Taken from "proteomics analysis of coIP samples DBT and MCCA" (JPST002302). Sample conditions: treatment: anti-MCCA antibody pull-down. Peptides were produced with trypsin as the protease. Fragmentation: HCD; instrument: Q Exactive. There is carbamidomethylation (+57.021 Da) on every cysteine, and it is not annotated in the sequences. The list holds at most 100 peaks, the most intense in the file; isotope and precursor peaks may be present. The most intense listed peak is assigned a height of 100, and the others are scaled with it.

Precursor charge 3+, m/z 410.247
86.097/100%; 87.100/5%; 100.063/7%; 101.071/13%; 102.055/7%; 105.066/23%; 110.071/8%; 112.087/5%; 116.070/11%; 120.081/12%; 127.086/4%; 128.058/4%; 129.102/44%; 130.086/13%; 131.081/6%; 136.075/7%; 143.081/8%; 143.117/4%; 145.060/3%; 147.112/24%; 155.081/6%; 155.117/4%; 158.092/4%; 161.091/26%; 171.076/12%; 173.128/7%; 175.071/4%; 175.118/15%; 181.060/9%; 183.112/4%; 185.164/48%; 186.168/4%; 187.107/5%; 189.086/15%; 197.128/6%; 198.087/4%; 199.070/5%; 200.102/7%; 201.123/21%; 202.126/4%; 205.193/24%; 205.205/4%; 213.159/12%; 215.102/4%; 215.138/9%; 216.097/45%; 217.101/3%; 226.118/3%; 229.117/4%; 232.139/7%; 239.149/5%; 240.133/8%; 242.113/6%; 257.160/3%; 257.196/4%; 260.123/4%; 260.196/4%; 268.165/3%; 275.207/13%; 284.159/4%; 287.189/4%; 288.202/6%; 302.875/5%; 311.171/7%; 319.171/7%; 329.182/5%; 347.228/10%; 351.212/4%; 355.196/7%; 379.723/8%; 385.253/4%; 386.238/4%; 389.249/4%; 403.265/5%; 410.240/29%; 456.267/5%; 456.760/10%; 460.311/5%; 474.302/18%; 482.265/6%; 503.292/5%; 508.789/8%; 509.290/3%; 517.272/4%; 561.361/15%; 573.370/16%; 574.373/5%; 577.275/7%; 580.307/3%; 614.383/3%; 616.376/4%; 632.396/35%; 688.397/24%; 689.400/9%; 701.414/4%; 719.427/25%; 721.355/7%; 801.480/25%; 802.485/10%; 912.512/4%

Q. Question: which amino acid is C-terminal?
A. Lysine, K.

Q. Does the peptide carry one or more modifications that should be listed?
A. No, none to report.

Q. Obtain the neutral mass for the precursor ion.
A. 1227.719 Da, which is the difference m/z − 1.00728 multiplied by 3.

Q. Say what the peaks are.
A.
- L/I immonium, 86.097
- L/I immonium+i, 87.100
- Q immonium, 101.071
- y1-H2O, 129.102
- y1-NH3, 130.086
- y1, 147.112
- a2, 185.164
- a2+i, 186.168
- b2, 213.159
- y2-H2O, 257.196
- y2, 275.207
- y5²⁺, 287.189
- LSQ-H2O internal, 311.171
- LSQ internal, 329.182
- y3-H2O, 385.253
- y3-NH3, 386.238
- y3, 403.265
- y8-H2O²⁺, 456.267
- y8-NH3²⁺, 456.760
- y4, 474.302
- y9²⁺, 508.789
- y9²⁺+i, 509.290
- y5, 573.370
- y5+i, 574.373
- y6, 688.397
- y6+i, 689.400
- y7, 801.480
- y7+i, 802.485
- y8-NH3, 912.512

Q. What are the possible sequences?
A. VLSQIDVAQKK
ID confidence: almost certain
Next best: none in contention